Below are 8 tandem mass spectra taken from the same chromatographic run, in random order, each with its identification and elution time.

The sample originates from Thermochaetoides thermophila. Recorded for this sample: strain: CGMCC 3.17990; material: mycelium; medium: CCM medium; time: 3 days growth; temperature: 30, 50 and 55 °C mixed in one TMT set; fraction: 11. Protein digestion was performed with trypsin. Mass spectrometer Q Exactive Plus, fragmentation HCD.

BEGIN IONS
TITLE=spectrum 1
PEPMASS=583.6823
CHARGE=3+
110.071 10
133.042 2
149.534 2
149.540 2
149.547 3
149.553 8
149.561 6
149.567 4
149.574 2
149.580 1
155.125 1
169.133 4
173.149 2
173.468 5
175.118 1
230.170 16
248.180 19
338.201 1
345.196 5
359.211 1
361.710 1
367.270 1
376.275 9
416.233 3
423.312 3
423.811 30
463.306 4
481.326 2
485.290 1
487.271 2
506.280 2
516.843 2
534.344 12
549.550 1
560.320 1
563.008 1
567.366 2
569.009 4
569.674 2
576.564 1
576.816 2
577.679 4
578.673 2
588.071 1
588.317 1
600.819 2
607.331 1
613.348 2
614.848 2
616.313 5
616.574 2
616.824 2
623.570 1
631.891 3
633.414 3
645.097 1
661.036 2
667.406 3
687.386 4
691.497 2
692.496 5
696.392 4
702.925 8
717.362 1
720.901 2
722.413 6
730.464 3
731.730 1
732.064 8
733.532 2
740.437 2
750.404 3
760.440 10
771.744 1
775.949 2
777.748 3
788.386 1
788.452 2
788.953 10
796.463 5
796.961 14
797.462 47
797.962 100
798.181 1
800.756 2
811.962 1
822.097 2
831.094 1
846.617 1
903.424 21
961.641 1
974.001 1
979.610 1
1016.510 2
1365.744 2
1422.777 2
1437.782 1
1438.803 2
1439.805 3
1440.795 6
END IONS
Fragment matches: 376.275 -> y1 +K[TMT6plex], 733.532 -> y2 +K[TMT6plex], 367.270 -> y2++, 846.617 -> y3 +L, 423.811 -> y3++, 961.641 -> y4 +N[Deamidated], 481.326 -> y4++, 516.843 -> y5++ +A, 567.366 -> y6++ +T, 631.891 -> y7++ +E, 667.406 -> y8++ +A, 702.925 -> y9++ +A, 345.196 -> b1 +[TMT6plex]-D, 416.233 -> b2 +A, 487.271 -> b3 +A, 616.313 -> b4 +E, 717.362 -> b5 +T, 903.424 -> b7 +AN[Deamidated], 1016.510 -> b8 +L, 687.386 -> b9++ +K[TMT6plex], 588.317 -> a4, 577.679 -> p-H2O+++, 230.170 -> tag ion
Proposed peptides: {"[TMT6plex]-DAAETAN[Deamidated]LK[TMT6plex]K[TMT6plex]": "99%"}
Elution time: 14.2 minutes

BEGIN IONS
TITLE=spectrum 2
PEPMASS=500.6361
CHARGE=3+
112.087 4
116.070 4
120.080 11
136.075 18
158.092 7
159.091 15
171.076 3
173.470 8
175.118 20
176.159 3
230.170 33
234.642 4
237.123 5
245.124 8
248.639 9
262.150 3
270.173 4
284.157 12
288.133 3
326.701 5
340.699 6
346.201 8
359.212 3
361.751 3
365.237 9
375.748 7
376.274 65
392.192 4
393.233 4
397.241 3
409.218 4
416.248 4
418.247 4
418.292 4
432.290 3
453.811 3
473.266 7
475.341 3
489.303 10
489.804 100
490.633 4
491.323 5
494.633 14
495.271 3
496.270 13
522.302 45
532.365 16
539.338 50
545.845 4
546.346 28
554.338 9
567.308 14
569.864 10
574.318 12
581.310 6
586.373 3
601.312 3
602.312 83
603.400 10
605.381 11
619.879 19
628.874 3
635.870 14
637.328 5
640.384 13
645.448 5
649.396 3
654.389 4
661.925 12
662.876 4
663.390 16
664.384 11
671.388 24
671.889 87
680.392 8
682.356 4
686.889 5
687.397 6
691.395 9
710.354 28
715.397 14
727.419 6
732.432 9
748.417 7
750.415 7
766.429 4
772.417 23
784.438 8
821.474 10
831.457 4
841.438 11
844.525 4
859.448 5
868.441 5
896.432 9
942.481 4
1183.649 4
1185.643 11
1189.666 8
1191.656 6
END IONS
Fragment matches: 175.118 -> y1 +R, 262.150 -> y2 +S, 409.218 -> y3 +F, 522.302 -> y4 +I, 637.328 -> y5 +D, 750.415 -> y6 +I, 554.338 -> y7++ +K[TMT6plex], 393.233 -> b1 +[TMT6plex]-Y, 375.748 -> b2++ +K[TMT6plex], 432.290 -> b3++ +I, 489.804 -> b4++ +D, 546.346 -> b5++ +I, 619.879 -> b6++ +F, 663.390 -> b7++ +S, 158.092 -> y1-NH3, 245.124 -> y2-NH3, 392.192 -> y3-NH3, 654.389 -> b7-H2O++, 365.237 -> a1, 494.633 -> p-H2O+++, 586.373 -> K[TMT6plex]ID internal, 112.087 -> immonium R-NH3, 120.080 -> immonium F, 136.075 -> immonium Y, 230.170 -> tag ion
Proposed peptides: {"[TMT6plex]-YK[TMT6plex]IDIFSR": "99%"}
Elution time: 24.0 minutes

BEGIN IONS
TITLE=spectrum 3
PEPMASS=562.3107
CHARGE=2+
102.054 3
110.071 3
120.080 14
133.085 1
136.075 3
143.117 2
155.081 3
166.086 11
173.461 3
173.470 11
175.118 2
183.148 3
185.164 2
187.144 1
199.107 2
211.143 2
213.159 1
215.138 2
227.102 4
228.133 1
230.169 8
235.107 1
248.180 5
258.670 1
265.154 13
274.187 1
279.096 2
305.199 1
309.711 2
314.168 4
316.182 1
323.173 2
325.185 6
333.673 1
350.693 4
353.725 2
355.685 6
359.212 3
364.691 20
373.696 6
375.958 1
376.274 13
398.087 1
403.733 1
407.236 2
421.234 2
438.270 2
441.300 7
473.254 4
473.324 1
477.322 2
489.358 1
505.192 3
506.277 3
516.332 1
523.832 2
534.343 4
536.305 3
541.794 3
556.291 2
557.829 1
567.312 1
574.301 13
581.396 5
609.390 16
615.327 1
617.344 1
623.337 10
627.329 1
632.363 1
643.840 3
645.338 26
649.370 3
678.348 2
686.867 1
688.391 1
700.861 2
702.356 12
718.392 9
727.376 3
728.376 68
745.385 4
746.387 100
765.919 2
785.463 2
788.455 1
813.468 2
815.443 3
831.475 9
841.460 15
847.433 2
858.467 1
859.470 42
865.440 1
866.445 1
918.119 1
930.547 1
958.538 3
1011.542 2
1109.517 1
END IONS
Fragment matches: 166.086 -> y1 +F, 265.154 -> y2 +V, 359.212 -> b1 +[TMT6plex]-E, 473.254 -> b3 +GG, 574.301 -> b4 +T, 645.338 -> b5 +A, 746.387 -> b6 +T, 859.470 -> b7 +I, 958.538 -> b8 +V, 556.291 -> b4-H2O, 627.329 -> b5-H2O, 728.376 -> b6-H2O, 841.460 -> b7-H2O, 617.344 -> a5, 718.392 -> a6, 831.475 -> a7, 930.547 -> a8, 185.164 -> IV-CO internal, 187.144 -> TI-CO internal, 213.159 -> IV internal, 215.138 -> TI internal, 102.054 -> immonium E, 120.080 -> immonium F, 230.169 -> tag ion
Proposed peptides: {"[TMT6plex]-EGGTATIVF": "99%"}
Elution time: 28.3 minutes

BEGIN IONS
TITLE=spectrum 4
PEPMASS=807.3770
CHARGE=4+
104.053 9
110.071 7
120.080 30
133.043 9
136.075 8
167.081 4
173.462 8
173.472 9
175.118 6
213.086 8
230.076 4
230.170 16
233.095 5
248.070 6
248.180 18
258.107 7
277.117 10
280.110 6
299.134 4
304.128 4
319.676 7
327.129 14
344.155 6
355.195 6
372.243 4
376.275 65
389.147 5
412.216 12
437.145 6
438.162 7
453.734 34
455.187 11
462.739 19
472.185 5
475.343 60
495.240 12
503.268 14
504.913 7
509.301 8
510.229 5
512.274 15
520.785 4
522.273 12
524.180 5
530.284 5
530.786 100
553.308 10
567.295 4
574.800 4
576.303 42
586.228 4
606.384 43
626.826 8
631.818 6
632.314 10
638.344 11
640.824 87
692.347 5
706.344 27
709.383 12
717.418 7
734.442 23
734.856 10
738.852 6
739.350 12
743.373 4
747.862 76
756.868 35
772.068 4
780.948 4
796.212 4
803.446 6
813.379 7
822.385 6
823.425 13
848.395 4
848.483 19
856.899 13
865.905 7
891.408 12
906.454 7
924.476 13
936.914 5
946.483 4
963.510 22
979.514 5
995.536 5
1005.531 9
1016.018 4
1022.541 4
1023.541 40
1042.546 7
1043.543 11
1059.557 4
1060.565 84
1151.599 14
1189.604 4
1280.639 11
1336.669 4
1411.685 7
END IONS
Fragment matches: 376.275 -> y1 +K[TMT6plex], 475.343 -> y2 +V, 606.384 -> y3 +M, 734.442 -> y4 +Q, 848.483 -> y5 +N, 963.510 -> y6 +N[Deamidated], 1060.565 -> y7 +P, 530.786 -> y7++, 1189.604 -> y8 +E, 1336.669 -> y9 +F, 372.243 -> b2 +[TMT6plex]-AA, 509.301 -> b3 +H, 638.344 -> b4 +E, 319.676 -> b4++, 709.383 -> b5 +A, 355.195 -> b5++, 823.425 -> b6 +N, 412.216 -> b6++, 924.476 -> b7 +T, 462.739 -> b7++, 1023.541 -> b8 +V, 512.274 -> b8++, 1151.599 -> b9 +Q, 576.303 -> b9++, 1280.639 -> b10 +E, 640.824 -> b10++, 1411.685 -> b11 +M, 706.344 -> b11++, 756.868 -> b12++ +T, 822.385 -> b13++ +M, 865.905 -> b14++ +S, 717.418 -> y4-NH3, 946.483 -> y6-NH3, 1043.543 -> y7-NH3, 522.273 -> y7-NH3++, 906.454 -> b7-H2O, 453.734 -> b7-H2O++, 1005.531 -> b8-H2O, 503.268 -> b8-H2O++, 567.295 -> b9-H2O++, 631.818 -> b10-H2O++, 632.314 -> b10-NH3++, 747.862 -> b12-H2O++, 813.379 -> b13-H2O++, 856.899 -> b14-H2O++, 936.914 -> b15-H2O++, 213.086 -> PN[Deamidated] internal, 230.076 -> N[Deamidated]N internal, 233.095 -> MT internal, 248.070 -> SC[Carbamidomethyl] internal, 258.107 -> QE internal, 277.117 -> FE internal, 327.129 -> PN[Deamidated]N internal, 389.147 -> QEM internal, 437.145 -> C[Carbamidomethyl]FE internal, 455.187 -> PN[Deamidated]NQ internal, 524.180 -> SC[Carbamidomethyl]FE internal, 586.228 -> PN[Deamidated]NQM internal, 104.053 -> immonium M, 110.071 -> immonium H, 120.080 -> immonium F, 133.043 -> immonium C(cam), 230.170 -> tag ion
Proposed peptides: {"[TMT6plex]-AAHEANTVQEMTMSC[Carbamidomethyl]FEPN[Deamidated]NQMVK[TMT6plex]": "95%"}
Elution time: 24.6 minutes

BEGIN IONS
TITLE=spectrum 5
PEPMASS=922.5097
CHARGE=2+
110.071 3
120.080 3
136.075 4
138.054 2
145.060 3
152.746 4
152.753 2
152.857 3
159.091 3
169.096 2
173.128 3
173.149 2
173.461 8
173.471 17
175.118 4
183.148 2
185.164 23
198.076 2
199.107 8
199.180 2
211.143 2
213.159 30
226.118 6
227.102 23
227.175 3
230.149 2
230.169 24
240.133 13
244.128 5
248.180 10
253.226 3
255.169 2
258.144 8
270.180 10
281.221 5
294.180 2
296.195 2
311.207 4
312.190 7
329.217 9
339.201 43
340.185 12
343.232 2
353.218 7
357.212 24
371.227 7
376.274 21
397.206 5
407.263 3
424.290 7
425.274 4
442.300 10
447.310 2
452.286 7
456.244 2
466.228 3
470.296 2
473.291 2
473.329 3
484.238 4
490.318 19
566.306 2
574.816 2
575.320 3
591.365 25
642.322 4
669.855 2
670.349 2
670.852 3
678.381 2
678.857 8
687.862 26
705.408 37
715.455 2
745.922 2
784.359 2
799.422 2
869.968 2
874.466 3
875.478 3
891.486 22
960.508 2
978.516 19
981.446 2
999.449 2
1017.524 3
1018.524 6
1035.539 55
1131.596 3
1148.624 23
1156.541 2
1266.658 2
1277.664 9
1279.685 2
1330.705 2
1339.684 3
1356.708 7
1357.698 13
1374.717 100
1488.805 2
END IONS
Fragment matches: 376.274 -> y1 +K[TMT6plex], 490.318 -> y2 +N, 591.365 -> y3 +T, 705.408 -> y4 +N, 891.486 -> y5 +W, 978.516 -> y6 +S, 1035.539 -> y7 +G, 1148.624 -> y8 +L, 574.816 -> y8++, 1277.664 -> y9 +E, 1374.717 -> y10 +P, 687.862 -> y10++, 213.159 -> b2 +LV, 270.180 -> b3 +G, 357.212 -> b4 +S, 470.296 -> b5 +I, 473.291 -> y2-NH3, 874.466 -> y5-NH3, 960.508 -> y6-H2O, 1017.524 -> y7-H2O, 1131.596 -> y8-NH3, 566.306 -> y8-NH3++, 1356.708 -> y10-H2O, 1357.698 -> y10-NH3, 678.857 -> y10-H2O++, 339.201 -> b4-H2O, 452.286 -> b5-H2O, 678.381 -> b7-H2O, 185.164 -> a2, 329.217 -> a4, 442.300 -> a5, 145.060 -> GS internal, 183.148 -> IP-CO internal, 199.107 -> PE-CO internal, 211.143 -> IP internal, 226.118 -> VGS-H2O internal, 227.102 -> PE internal, 240.133 -> GSI-H2O internal, 244.128 -> VGS internal, 258.144 -> GSI internal, 340.185 -> IPE internal, 397.206 -> PELG internal, 484.238 -> PELGS internal, 159.091 -> immonium W, 230.169 -> tag ion, 575.320 -> y8++ iso1
Proposed peptides: {"LVGSIPELGSWNTNK[TMT6plex]": "99%"}
Elution time: 27.0 minutes

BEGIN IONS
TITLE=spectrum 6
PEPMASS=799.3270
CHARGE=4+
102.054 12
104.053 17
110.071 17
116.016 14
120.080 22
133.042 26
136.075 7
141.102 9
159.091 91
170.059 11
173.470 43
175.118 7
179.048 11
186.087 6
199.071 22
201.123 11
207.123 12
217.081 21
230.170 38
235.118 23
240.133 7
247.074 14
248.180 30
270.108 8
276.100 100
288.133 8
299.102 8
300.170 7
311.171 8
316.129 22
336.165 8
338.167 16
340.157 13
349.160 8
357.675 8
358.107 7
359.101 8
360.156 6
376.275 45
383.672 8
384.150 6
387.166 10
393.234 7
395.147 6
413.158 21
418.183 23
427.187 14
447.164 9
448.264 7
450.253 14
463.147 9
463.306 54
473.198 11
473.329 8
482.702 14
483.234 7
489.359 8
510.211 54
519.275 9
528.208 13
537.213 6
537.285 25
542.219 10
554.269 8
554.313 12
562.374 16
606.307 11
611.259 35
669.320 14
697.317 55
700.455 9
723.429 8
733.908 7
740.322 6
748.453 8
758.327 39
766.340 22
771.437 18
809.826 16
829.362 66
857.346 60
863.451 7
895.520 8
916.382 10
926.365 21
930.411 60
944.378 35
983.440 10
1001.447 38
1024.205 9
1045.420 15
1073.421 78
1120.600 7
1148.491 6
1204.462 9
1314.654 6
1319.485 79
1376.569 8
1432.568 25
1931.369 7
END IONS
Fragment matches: 179.048 -> y1 +C[Carbamidomethyl], 276.100 -> y2 +P, 413.158 -> y3 +H, 510.211 -> y4 +P, 611.259 -> y5 +T, 758.327 -> y6 +F, 829.362 -> y7 +A, 930.411 -> y8 +T, 1001.447 -> y9 +A, 1148.491 -> y10 +M[Oxidation], 1376.569 -> y12 +NN, 393.234 -> b1 +[TMT6plex]-Y, 450.253 -> b2 +G, 537.285 -> b3 +S, 697.317 -> b4 +C[Carbamidomethyl], 857.346 -> b5 +C[Carbamidomethyl], 944.378 -> b6 +S, 1073.421 -> b7 +E, 1204.462 -> b8 +M, 1319.485 -> b9 +D, 1432.568 -> b10 +I, 395.147 -> y3-H2O, 740.322 -> y6-H2O, 983.440 -> y9-H2O, 519.275 -> b3-H2O, 926.365 -> b6-H2O, 669.320 -> a4, 916.382 -> a6, 1045.420 -> a7, 186.087 -> AN internal, 199.071 -> SE-H2O internal, 207.123 -> PH-CO internal, 217.081 -> SE internal, 235.118 -> PH internal, 247.074 -> MD internal, 288.133 -> WE-CO internal, 300.170 -> IW internal, 316.129 -> WE internal, 336.165 -> TPH internal, 360.156 -> MDI internal, 387.166 -> WEA internal, 447.164 -> ANNM[Oxidation] internal, 463.147 -> SEMD internal, 483.234 -> FTPH internal, 102.054 -> immonium E, 104.053 -> immonium M, 110.071 -> immonium H, 120.080 -> immonium F, 133.042 -> immonium C(cam), 136.075 -> immonium Y, 159.091 -> immonium W, 230.170 -> tag ion
Proposed peptides: {"[TMT6plex]-YGSC[Carbamidomethyl]C[Carbamidomethyl]SEMDIWEANNM[Oxidation]ATAFTPHPC[Carbamidomethyl]": "99%"}
Elution time: 28.6 minutes

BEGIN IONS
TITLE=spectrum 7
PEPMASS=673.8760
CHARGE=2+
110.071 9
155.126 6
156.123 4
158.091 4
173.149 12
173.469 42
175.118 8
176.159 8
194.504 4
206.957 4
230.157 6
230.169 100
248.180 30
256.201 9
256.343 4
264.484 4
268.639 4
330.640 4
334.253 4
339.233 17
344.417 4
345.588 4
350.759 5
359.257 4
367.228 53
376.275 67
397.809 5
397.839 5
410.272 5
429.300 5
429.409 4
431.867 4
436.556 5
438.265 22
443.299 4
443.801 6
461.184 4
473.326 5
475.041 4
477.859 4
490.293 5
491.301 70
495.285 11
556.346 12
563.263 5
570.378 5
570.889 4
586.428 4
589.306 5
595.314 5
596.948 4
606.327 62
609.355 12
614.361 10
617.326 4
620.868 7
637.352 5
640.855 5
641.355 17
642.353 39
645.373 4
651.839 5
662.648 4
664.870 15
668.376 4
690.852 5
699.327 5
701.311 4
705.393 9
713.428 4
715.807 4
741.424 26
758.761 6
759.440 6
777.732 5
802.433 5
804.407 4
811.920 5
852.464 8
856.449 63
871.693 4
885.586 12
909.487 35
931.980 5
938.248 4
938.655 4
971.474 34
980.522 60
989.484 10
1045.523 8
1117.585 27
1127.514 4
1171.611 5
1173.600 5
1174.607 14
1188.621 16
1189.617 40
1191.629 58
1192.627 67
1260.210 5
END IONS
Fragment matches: 376.275 -> y1 +K[TMT6plex], 491.301 -> y2 +D, 606.327 -> y3 +N[Deamidated], 705.393 -> y4 +V, 852.464 -> y5 +F, 909.487 -> y6 +G, 980.522 -> y7 +A, 367.228 -> b1 +[TMT6plex]-H, 438.265 -> b2 +A, 495.285 -> b3 +G, 642.353 -> b4 +F, 741.424 -> b5 +V, 856.449 -> b6 +N[Deamidated], 971.474 -> b7 +D, 589.306 -> y3-NH3, 339.233 -> a1, 410.272 -> a2, 614.361 -> a4, 713.428 -> a5, 664.870 -> p-H2O++, 110.071 -> immonium H, 230.169 -> tag ion
Proposed peptides: {"[TMT6plex]-HAGFVN[Deamidated]DK[TMT6plex]": "99%"}
Elution time: 12.1 minutes

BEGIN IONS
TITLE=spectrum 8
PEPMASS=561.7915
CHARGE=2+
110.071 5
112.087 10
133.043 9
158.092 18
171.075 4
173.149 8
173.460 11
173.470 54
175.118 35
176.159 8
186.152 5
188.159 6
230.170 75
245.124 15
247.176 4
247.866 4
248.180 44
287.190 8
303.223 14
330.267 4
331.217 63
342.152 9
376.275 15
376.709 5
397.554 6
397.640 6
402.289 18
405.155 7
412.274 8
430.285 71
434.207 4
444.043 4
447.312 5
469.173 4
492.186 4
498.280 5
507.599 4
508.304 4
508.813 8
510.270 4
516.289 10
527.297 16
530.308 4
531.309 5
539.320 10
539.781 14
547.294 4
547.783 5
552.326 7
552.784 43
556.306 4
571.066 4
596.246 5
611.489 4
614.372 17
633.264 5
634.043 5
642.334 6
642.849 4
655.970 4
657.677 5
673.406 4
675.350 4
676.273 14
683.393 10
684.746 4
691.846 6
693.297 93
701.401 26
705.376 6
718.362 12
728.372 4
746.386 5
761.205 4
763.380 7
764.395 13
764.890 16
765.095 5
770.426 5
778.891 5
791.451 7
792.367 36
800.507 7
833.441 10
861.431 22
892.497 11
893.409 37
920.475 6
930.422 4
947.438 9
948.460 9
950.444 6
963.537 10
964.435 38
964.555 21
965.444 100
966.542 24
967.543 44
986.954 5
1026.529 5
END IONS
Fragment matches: 175.118 -> y1 +R, 596.246 -> y5, 693.297 -> y6 +P, 792.367 -> y7 +V, 331.217 -> b1 +[TMT6plex]-T, 430.285 -> b2 +V, 614.372 -> b4 +PS, 701.401 -> b5 +S, 861.431 -> b6 +C[Carbamidomethyl], 948.460 -> b7 +S, 158.092 -> y1-NH3, 245.124 -> y2-NH3, 405.155 -> y3-NH3, 492.186 -> y4-NH3, 676.273 -> y6-NH3, 412.274 -> b2-H2O, 683.393 -> b5-H2O, 303.223 -> a1, 402.289 -> a2, 673.406 -> a5, 833.441 -> a6, 552.784 -> p-H2O++, 112.087 -> immonium R-NH3, 133.043 -> immonium C(cam), 230.170 -> tag ion
Proposed peptides: {"[TMT6plex]-TVPSSC[Carbamidomethyl]SR": "99%"}
Elution time: 7.6 minutes